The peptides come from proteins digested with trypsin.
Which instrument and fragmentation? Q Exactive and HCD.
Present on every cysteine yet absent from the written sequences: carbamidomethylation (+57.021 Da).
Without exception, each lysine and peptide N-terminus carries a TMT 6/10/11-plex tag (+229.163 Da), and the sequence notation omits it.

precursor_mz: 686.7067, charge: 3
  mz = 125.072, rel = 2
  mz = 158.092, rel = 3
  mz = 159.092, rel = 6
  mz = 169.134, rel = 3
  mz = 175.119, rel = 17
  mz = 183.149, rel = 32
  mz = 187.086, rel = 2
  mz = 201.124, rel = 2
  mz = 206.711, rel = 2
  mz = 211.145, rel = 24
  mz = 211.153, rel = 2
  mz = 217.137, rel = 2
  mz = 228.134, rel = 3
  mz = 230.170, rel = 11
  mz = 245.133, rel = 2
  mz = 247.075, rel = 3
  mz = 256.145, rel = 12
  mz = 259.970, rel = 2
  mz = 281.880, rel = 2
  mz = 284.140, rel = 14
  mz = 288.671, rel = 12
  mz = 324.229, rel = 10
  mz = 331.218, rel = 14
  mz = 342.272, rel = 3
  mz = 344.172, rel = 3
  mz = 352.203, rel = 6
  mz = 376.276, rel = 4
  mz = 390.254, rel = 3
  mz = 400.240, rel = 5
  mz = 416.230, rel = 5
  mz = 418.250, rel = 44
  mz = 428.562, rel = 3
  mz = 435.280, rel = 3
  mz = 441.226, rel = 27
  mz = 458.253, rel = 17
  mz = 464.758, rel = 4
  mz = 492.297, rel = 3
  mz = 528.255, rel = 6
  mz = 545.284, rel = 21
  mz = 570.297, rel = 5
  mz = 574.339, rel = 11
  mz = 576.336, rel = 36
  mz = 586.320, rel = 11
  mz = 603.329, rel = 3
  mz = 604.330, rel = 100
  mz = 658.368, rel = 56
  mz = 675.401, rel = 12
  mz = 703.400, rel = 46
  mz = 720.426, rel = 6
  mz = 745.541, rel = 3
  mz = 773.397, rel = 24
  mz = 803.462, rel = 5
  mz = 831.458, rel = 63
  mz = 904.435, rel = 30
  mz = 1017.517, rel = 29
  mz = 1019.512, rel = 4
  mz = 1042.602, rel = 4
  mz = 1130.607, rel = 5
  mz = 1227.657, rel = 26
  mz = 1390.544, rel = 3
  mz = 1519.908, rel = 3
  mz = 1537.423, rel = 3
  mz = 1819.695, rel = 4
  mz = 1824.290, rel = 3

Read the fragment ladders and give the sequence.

Taking the precursor at m/z 686.7067 with its charge of 3+, we get a neutral mass of 2057.098 Da.

y series, read from the C-terminus, starting from water plus a proton (19.018):
y1 175.119: +156.101 = R
y3 458.253: +283.134 = possibly P + W
y4 545.284: +87.031 = S
y5 658.368: +113.084 = L/I
y6 773.397: +115.029 = D
y7 904.435: +131.038 = M
y8 1017.517: +113.082 = L/I
y9 1130.607: +113.090 = L/I
y10 1227.657: +97.050 = P
What is left from the last y ion to MH+: 830.45 = a gap of unknown composition

Take a proton (1.007) as the start and read the b series from the N-terminus:
b1 331.218: +330.211 = T with the terminal +229.16
b2 418.250: +87.032 = S
b3 604.330: +186.080 = W
b4 703.400: +99.070 = V
b5 831.458: +128.058 = Q

Together the steps give TSWVQPLLMDLS[283.134]R, with each open stretch written as its mass. Read L as L or I.

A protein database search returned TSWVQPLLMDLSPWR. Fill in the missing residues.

Gap 283.134 -> PW (283.132)
Total: 2057.097 Da calculated, 2057.098 Da from the precursor.

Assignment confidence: 0.99
Marked peaks: b3 at 604.33; b5 at 831.46; y5 at 658.37; b4 at 703.40; b2 at 418.25; a3 at 576.34; int(PL-CO) at 183.15; y7 at 904.44; y8 at 1017.52; y3-NH3 at 441.23; y10 at 1227.66; y6 at 773.40; int(PL) at 211.15; y4 at 545.28; y1 at 175.12; y3 at 458.25; int(PW) at 284.14; b1 at 331.22; int(PW-CO) at 256.15; a4 at 675.40; b3-H2O at 586.32; intact tag at 230.17; int(PLL) at 324.23; y4-NH3 at 528.26; imm W at 159.09; a5 at 803.46; y9 at 1130.61; b2-H2O at 400.24; int(PLLMD) at 570.30; y2-NH3 at 344.17; int(MD) at 247.08; y1-NH3 at 158.09; a2 at 390.25; int(VQ) at 228.13; int(LS) at 201.12; int(LM-CO) at 217.14; int(LM) at 245.13